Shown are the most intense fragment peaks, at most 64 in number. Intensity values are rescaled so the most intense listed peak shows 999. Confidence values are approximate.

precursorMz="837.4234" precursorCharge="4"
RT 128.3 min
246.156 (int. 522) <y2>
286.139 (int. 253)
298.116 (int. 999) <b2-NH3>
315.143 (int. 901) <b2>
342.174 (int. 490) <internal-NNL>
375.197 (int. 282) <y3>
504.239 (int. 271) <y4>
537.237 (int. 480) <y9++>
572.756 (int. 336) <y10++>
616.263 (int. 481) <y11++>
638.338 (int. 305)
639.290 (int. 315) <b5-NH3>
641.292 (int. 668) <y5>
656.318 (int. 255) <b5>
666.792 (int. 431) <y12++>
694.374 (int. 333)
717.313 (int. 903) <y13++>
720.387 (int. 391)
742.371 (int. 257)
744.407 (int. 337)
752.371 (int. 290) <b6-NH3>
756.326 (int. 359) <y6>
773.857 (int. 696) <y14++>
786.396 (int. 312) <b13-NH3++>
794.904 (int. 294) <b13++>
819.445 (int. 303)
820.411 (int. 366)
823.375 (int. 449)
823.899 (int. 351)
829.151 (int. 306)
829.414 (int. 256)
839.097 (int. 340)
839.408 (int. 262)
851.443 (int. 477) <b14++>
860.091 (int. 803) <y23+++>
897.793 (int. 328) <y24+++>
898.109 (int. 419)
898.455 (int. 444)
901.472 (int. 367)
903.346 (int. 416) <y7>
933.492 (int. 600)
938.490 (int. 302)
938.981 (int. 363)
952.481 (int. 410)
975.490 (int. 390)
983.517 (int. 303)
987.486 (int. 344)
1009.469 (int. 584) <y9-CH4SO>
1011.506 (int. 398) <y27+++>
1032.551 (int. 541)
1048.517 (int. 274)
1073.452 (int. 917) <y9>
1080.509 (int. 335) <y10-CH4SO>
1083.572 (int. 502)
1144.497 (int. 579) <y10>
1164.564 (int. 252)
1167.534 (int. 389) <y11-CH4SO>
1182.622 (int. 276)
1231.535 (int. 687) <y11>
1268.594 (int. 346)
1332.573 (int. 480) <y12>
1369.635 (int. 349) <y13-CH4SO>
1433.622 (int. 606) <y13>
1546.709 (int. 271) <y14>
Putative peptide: WQNNLLPSRQFGFIVLTTSAGIM[Oxidation]DHEEAR
Confidence in the match: 99%
Alternative assignments: none close
Modifications: oxidation on M23
Molecular formula: C148H228N42O45S
Cleavages seen: 17 of 28
From protein: Small ribosomal subunit protein uS8 (Rps15a, P62245)
Measured neutral mass: 3345.664 Da
Order taken from the database: W1-Q2, N3-L5, P7-F13, G21-I22, A28-R29

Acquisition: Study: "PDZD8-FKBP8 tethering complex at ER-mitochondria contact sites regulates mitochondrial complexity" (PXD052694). Species of origin: Mus musculus. Sample conditions: strain: Neuro2a; material: cells; genotype: Pdzd8-V5-TurboID knock-in; treatment: biotin; dose: 50 µM; time: 30 min; medium: DMEM complete; extract: streptavidin-enriched biotinylated peptides. Digestion: trypsin. These spectra were measured on Q Exactive.